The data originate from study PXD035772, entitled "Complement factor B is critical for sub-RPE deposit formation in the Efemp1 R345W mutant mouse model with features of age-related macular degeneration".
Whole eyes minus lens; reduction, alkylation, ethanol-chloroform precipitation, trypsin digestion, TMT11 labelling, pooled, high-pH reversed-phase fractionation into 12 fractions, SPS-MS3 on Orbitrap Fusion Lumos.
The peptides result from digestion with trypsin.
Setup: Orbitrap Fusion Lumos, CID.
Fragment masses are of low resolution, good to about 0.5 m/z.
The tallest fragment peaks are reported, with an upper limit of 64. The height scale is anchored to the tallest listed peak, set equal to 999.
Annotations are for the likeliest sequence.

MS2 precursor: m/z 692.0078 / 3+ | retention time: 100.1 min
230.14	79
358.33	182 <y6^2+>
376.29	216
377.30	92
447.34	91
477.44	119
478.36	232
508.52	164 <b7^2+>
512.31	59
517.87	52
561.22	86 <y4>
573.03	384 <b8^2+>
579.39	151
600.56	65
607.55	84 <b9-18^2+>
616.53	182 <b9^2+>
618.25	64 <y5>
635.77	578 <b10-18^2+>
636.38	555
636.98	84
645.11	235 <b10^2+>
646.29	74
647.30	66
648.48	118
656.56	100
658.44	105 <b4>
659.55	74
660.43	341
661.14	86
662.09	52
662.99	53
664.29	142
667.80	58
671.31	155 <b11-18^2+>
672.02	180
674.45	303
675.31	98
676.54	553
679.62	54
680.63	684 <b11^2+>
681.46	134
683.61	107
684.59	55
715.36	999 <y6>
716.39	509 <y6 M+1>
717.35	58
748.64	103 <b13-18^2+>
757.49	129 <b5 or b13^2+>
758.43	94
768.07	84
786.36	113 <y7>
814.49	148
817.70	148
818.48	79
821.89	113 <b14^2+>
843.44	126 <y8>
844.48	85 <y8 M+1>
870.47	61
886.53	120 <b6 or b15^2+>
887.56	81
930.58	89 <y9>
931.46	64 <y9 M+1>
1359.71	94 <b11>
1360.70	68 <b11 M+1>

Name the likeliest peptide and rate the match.
[TMT6plex]-TVDIVEEESGAPGEEQR
Assignment confidence: very high

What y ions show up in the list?
y4, y5, y6, y7, y8 and y9.

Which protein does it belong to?
Pre-mRNA-splicing factor ATP-dependent RNA helicase DHX16 (Dhx16, Q921Y1), residues 314 to 330; it is shared, with other genes numbering 1.

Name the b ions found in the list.
b4, b7, b8, b9, b10, b11 and b14.